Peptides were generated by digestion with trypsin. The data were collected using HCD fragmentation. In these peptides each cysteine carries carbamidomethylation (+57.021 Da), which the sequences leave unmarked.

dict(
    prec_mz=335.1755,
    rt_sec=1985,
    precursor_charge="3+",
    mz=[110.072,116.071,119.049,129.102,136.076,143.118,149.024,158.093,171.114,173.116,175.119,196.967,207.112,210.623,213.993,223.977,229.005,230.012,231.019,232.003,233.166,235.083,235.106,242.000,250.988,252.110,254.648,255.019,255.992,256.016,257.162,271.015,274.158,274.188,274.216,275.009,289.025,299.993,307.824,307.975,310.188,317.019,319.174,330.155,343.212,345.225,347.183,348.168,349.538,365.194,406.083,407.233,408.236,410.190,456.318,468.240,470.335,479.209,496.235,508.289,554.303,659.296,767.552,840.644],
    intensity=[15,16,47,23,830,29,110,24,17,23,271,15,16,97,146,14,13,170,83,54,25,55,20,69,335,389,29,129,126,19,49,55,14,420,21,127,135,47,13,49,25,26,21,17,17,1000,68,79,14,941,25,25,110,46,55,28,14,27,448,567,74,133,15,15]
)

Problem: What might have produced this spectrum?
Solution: {"NHLMYAVR": "confident"}

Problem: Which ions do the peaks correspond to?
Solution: immonium H 110.07, immonium Y 136.08, internal AV-28 143.12, y1-17 158.09, internal AV 171.11, y3^2+ 173.12, y1 175.12, internal YA-28 207.11, b2-17 235.08, internal YA 235.11, b2 252.11, y4^2+ 254.65, y2-17 257.16, y2 274.19, b5^2+ 330.16, y3 345.23, b3-18 347.18, b3-17 348.17, b3 365.19, a4 468.24, b4-17 479.21, b4 496.24, y4 508.29, b5 659.30